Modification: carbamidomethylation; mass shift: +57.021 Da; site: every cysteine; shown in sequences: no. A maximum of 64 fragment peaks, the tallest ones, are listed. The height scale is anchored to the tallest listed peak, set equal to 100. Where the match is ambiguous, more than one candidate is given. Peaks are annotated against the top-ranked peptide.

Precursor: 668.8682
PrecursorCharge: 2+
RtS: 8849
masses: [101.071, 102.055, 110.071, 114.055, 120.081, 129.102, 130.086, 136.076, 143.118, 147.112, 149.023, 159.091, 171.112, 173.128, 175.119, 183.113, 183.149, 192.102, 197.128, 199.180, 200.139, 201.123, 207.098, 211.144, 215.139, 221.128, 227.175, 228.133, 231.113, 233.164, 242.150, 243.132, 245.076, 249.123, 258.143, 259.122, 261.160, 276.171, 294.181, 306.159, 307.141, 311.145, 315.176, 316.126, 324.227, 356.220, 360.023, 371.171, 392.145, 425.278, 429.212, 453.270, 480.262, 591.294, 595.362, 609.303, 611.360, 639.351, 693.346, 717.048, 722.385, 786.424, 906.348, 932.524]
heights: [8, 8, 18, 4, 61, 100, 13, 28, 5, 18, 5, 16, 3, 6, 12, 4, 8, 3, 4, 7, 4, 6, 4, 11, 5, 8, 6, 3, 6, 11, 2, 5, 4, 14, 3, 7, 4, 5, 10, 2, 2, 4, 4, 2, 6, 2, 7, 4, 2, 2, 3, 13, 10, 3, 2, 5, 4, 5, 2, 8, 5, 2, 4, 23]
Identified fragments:
- 102.055: a1
- 120.081: imm F
- 129.102: y1-H2O
- 130.086: y1-NH3
- 147.112: y1
- 159.091: imm W
- 249.123: a2
- 276.171: y2-H2O
- 294.181: y2
- 324.227: internal PLL
- 356.220: internal LLE
- 429.212: internal LEW
- 453.270: internal PLLE
- 480.262: y3
- 591.294: y4-H2O
- 609.303: y4
- 639.351: internal PLLEW
- 722.385: y5
- 932.524: y7
Proposed peptides:
#1 EFKPLLEWFK (secure)
Modified residues: none
Calculated monoisotopic mass: 1335.7227 Da
Error: -0.6 ppm
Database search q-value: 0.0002
Observed mass: 1335.722 Da

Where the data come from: Sample source (organism): Schistosoma mansoni. Sample details: material: male posterior third (back end); time: adult, 45 days after mouse infection; sex: male. The protease used was trypsin.